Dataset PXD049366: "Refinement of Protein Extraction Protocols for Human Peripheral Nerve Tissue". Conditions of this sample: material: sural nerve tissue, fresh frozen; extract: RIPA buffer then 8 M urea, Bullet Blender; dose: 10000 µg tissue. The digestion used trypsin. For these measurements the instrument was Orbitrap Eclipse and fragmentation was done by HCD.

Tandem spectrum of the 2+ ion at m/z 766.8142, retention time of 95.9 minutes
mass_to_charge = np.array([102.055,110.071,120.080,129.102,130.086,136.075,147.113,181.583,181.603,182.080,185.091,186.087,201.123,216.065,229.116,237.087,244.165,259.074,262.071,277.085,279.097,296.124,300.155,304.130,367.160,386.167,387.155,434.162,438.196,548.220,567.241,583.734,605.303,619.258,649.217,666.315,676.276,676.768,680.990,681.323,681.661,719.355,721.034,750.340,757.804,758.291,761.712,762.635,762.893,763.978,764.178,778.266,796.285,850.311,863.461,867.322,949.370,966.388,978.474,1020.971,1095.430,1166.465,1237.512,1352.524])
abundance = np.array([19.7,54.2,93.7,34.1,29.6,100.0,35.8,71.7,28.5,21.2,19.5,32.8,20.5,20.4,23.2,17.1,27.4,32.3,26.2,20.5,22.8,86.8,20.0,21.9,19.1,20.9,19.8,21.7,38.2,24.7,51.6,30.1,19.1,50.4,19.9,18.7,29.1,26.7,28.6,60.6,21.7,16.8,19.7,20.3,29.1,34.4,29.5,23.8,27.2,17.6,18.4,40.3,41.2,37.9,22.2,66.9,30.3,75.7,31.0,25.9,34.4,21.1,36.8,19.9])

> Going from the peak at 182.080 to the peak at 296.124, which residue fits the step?
Observed 114.044, residue mass 114.043, matched to asparagine (N).

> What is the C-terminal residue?
The residue is tyrosine (Y).

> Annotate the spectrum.
immonium Y 136.075
immonium F 120.080
y2 296.124
b8 966.388
b7 867.322
y5 567.241
b6 796.285
b6-H2O 778.266
y4 438.196
b11 1237.512
p-NH3++ 758.291
b9 1095.430
internal AN 186.087
b2-H2O 259.074
b8-NH3 949.370
p-H2O++ 757.804
internal VE 229.116
y2-NH3 279.097
y1 182.080
b10 1166.465
internal EAAN 386.167
b2 277.085
internal VE-CO 201.123
internal AVE 300.155
b5 649.217
a1 102.055
y3 367.160
y6 666.315

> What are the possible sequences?
- EM[Oxidation]EENFAVEAANY (confident, 99%)

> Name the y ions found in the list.
y1, y2, y3, y4, y5 and y6.